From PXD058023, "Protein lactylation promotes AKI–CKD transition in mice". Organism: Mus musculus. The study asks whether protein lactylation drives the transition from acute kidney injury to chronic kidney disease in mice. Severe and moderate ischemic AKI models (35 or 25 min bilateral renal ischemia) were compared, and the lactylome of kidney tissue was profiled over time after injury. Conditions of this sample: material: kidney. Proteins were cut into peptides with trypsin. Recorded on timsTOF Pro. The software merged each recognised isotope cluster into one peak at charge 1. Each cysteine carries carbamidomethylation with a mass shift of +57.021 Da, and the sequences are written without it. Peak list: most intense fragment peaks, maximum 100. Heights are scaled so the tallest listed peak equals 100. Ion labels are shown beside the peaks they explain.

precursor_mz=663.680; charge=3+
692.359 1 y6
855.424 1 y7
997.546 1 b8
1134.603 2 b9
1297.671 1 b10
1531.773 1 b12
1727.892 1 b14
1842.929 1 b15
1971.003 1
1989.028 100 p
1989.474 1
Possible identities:
1) RPEK(hib)VIGMHYFSPVDK (prob. 0.35)
Observed mass: 1988.018 Da